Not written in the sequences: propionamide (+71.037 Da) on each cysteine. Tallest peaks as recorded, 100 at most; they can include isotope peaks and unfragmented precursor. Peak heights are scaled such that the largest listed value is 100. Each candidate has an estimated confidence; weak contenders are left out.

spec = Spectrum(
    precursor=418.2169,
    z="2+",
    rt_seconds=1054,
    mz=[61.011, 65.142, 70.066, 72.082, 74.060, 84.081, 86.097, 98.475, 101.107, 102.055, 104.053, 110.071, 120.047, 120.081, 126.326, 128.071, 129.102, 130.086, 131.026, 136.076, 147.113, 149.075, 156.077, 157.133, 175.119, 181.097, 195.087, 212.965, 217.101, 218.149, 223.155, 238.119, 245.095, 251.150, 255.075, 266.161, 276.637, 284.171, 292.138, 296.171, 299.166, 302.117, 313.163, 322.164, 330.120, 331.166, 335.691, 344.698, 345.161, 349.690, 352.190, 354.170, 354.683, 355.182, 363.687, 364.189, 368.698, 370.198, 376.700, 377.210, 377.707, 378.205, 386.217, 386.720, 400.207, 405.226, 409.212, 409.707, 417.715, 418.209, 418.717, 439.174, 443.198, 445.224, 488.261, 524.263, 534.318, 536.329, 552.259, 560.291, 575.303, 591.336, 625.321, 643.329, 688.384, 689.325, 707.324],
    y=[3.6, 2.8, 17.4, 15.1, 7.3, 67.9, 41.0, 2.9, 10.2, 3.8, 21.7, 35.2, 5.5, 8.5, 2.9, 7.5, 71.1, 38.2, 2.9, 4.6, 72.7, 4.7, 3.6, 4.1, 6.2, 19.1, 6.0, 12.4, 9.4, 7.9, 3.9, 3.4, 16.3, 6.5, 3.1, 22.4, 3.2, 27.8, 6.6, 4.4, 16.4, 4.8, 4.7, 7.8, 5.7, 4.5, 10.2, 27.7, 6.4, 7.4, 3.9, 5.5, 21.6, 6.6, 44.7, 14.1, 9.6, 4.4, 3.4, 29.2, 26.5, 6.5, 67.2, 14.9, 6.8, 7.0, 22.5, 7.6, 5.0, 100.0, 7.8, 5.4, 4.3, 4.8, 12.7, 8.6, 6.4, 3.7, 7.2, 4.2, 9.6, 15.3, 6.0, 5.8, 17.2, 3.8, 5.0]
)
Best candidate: M(+15.99)PGHIHK
Confidence: 99%
Alternatives: none found
Molecular formula: C36H58N12O9S
Calculated mass: 834.4170 Da
Error: +2.6 ppm
Cleavages seen: 6 of 6
Protein: Succinate--CoA ligase [ADP/GDP-forming] subunit alpha, mitochondrial (SUCLG1, Q58DR8)
Position in protein: 186-192
Measured neutral mass: 834.419 Da
Order not fixed by the main ion series: none
Fragment matches: 70.066 is imm(P), 84.081 is imm(K-NH3), 86.097 is imm(L/I), 101.107 is imm(K), 104.053 is imm(M), 110.071 is imm(H), 120.047 is a1, 129.102 is y1-H2O, 130.086 is y1-NH3, 147.113 is y1, 181.097 is b2-CH4SO, 217.101 is a2, 238.119 is b3-CH4SO, 245.095 is b2, 266.161 is y2-H2O, 276.637 is b5++, 284.171 is y2, 292.138 is internal PGH, 296.171 is y5++, 302.117 is b3, 344.698 is y6++, 345.161 is b6++, 386.217 is prec-CH4SO++, 386.720 is prec-CH4SO++ iso1, 405.226 is internal PGHI, 409.212 is prec-H2O++, 409.707 is prec-NH3++, 439.174 is b4, 488.261 is b5-CH4SO, 524.263 is a5, 534.318 is y4, 552.259 is b5, 591.336 is y5, 625.321 is b6-CH4SO, 688.384 is y6, 689.325 is b6

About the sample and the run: The sample originates from Bos taurus. Sample details: strain: German Holstein; material: kidney cortex and medulla; medium: total mixed ration, 15% crude protein. enzyme=trypsin. Instrument used: Q Exactive HF.